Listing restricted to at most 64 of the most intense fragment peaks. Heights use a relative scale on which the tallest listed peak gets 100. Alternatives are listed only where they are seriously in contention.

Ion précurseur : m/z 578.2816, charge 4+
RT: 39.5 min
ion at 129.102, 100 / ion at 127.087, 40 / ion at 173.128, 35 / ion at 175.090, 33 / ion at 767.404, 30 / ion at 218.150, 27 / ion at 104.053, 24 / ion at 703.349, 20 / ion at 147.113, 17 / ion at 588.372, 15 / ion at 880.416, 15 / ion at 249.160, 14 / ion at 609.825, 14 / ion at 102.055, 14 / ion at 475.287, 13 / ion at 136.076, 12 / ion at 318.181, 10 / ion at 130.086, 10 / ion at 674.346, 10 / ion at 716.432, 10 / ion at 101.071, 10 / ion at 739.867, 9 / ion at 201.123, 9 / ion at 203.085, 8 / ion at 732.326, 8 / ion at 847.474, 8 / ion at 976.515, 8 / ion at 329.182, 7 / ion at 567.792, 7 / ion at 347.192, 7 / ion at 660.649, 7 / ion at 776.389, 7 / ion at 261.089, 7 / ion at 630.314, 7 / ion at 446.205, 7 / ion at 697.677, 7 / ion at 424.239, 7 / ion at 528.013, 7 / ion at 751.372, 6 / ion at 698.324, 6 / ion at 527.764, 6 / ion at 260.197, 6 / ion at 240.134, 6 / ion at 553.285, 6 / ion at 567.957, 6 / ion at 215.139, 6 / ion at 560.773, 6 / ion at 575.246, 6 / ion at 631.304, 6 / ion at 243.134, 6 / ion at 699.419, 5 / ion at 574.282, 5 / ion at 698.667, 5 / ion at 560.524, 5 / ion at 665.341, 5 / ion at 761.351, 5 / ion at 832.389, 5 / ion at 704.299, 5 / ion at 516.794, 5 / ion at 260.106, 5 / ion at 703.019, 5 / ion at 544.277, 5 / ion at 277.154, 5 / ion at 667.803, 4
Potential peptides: {"AMKDEEKMEIQ[Deamidated]EMQLKEAK": 0.50, "AMKDEEKMELQ[Deamidated]EMQLKEAK": 0.50}
Mass alone cannot separate the I and L versions.
Labelled peaks (best match):
ion at 129.102, 100 <y1-H2O> / ion at 127.087, 40 <?> / ion at 173.128, 35 <?> / ion at 175.090, 33 <a2> / ion at 767.404, 30 <?> / ion at 218.150, 27 <y2> / ion at 104.053, 24 <imm(M)> / ion at 703.349, 20 <y17^3> / ion at 147.113, 17 <y1> / ion at 588.372, 15 <y5> / ion at 880.416, 15 <?> / ion at 249.160, 14 <?> / ion at 609.825, 14 <y10^2> / ion at 102.055, 14 <imm(E)> / ion at 475.287, 13 <y4> / ion at 136.076, 12 <?> / ion at 318.181, 10 <?> / ion at 130.086, 10 <y1-NH3> / ion at 674.346, 10 <y11^2> / ion at 716.432, 10 <y6> / ion at 101.071, 10 <imm(Q)> / ion at 739.867, 9 <y12^2> / ion at 201.123, 9 <y2-NH3> / ion at 203.085, 8 <b2> / ion at 732.326, 8 <b12^2> / ion at 847.474, 8 <y7> / ion at 976.515, 8 <y8> / ion at 329.182, 7 <y3-H2O> / ion at 567.792, 7 <?> / ion at 347.192, 7 <y3> / ion at 660.649, 7 <y16^3> / ion at 776.389, 7 <?> / ion at 261.089, 7 <internal ME> / ion at 630.314, 7 <?> / ion at 446.205, 7 <b4> / ion at 697.677, 7 <?> / ion at 424.239, 7 <y7^2> / ion at 528.013, 7 <y17^4+i> / ion at 751.372, 6 <?> / ion at 698.324, 6 <b17^3> / ion at 527.764, 6 <y17^4> / ion at 260.197, 6 <?> / ion at 240.134, 6 <?> / ion at 553.285, 6 <y9^2> / ion at 567.957, 6 <?> / ion at 215.139, 6 <internal EI-CO> / ion at 560.773, 6 <y18^4+i> / ion at 575.246, 6 <b5> / ion at 631.304, 6 <?> / ion at 243.134, 6 <internal EI> / ion at 699.419, 5 <?> / ion at 574.282, 5 <?> / ion at 698.667, 5 <?> / ion at 560.524, 5 <y18^4> / ion at 665.341, 5 <y11-H2O^2> / ion at 761.351, 5 <?> / ion at 832.389, 5 <b7> / ion at 704.299, 5 <b6> / ion at 516.794, 5 <?> / ion at 260.106, 5 <internal MQ> / ion at 703.019, 5 <?> / ion at 544.277, 5 <y9-H2O^2> / ion at 277.154, 5 <?> / ion at 667.803, 4 <b11^2>

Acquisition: Sample organism: Homo sapiens. The sample: run type: fraction series; material: ureter tissue; clinical group: healthy; extract: whole tissue protein extract, OFFGel isoelectric focusing prefractionation, tryptic digest; method: Q Exactive, 120 min reversed-phase gradient, DDA; fraction: OFFGel fraction 2. Digestion enzyme: trypsin. Fragment ions were generated by HCD.